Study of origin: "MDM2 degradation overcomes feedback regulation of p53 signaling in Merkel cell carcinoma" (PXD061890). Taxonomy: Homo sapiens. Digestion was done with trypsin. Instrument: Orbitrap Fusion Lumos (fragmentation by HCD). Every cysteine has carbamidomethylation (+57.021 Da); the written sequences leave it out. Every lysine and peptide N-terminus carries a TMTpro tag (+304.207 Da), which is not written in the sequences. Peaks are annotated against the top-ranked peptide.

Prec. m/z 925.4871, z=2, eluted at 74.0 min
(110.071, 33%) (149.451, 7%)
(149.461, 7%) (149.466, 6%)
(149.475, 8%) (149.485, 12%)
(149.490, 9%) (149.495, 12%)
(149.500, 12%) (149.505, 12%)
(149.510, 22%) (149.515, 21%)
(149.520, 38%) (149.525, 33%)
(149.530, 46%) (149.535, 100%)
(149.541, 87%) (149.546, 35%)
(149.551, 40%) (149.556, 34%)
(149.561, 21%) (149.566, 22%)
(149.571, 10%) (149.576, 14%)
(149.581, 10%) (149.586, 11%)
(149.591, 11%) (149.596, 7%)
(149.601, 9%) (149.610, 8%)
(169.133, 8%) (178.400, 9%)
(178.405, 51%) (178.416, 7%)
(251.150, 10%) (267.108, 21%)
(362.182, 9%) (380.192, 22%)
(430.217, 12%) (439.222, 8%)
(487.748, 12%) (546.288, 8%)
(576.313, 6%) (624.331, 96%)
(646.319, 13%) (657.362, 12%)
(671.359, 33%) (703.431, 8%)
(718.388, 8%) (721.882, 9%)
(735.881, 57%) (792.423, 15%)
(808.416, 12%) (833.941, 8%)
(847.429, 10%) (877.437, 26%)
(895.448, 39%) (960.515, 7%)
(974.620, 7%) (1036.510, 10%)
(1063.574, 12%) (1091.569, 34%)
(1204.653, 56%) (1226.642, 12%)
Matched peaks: imm. H 110.071; LHE-18 internal 362.182; LHE internal 380.192; PVLHE internal 576.313; b3 624.331; y5 646.319; b10^2 671.359; b11^2 735.881; b12^2 792.423; b5 808.416; b13-18^2 833.941; b6-18 877.437; b6 895.448; a8 1063.574; b8 1091.569; b9 1204.653; y11 1226.642
Best candidate: GFDPSSPVLHELTF
Probability: 99%
Molecular formula: C80[13C]7H129N17[15N]2O25; Calculated mass: 1848.9583 Da; Precursor error: +0.8 ppm; Matched intensity: 35%; Protein's organism: Homo sapiens; Order not shown by the fragments: G1-D3, P4-S5, P7-V8, T13-F14